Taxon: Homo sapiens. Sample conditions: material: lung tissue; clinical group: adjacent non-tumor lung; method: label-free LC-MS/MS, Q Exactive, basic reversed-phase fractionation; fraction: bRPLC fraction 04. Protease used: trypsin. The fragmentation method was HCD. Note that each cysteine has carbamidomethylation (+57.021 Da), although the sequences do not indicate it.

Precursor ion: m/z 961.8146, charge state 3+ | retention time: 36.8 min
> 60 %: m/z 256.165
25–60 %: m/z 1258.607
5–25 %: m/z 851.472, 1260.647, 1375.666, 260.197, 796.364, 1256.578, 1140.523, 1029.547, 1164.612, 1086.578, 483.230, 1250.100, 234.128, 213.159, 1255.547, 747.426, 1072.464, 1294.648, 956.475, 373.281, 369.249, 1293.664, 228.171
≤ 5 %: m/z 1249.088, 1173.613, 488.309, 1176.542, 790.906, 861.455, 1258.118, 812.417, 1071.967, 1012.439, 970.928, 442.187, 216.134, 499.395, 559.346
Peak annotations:
mz,ion
213.159,internal-VI
216.134,internal-SK
228.171,a2
256.165,b2
260.197,y2
369.249,b3
373.281,y3
483.230,internal-PNRD
488.309,y4
559.346,y5
747.426,y7
812.417,b14^2
851.472,b7
861.455,y8
1029.547,y10
1086.578,y11
1164.612,b10
1173.613,y12
1249.088,y24-H2O^2
1258.118,y24^2
1260.647,y13
1293.664,b11
1375.666,y14
Best match: [Carbamyl]-LVIPNRDPTDESKDSSGPANSTADLLK
Certainty: confident
PTMs: carbamylation on the N-terminus | Error: -1.3 ppm | Explained intensity: 68% | Backbone bonds with an ion: 16 of 26 | Protein match: Tensin-1 (TNS1, Q9HBL0) | Position in protein: 1672-1698 | Protein's organism: Homo sapiens | Neutral mass: 2882.422 Da | Residues the ladder does not order: L1-V2, P4-D7, P8-D10, S12-K13, P18-A19, S21-T22, L26-K27